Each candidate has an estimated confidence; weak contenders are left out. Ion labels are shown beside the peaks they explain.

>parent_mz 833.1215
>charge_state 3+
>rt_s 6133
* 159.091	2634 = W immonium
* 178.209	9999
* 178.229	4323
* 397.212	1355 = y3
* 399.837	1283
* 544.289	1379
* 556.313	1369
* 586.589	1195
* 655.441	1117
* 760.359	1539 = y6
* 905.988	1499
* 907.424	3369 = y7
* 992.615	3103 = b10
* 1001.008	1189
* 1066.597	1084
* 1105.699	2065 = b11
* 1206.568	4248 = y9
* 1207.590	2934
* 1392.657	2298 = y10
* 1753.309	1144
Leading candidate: GLIDVKPLGVIWGK[GG]FSEFYSK
Chance of being right: 0.90
Molecular formula: C120H181N27O31
Theoretical neutral mass: 2496.3417 Da
Intensity explained: 42%
Bond coverage: 6 of 20
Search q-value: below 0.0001
Organism: Homo sapiens
Measured neutral mass: 2496.343 Da
Residues whose order the peaks leave open: G1-V10, G13-K14, S16-F18, Y19-K21

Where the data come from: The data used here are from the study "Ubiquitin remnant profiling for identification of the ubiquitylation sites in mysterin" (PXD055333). Organism: Homo sapiens. Recorded for this sample: strain: HEK293T; material: cells; genotype: mysterin RING finger mutant (H4014N) overexpression; extract: K-ε-GG ubiquitin remnant peptide enrichment. Digestion was done with trypsin. Instrument = Orbitrap Fusion Lumos; fragmentation = HCD.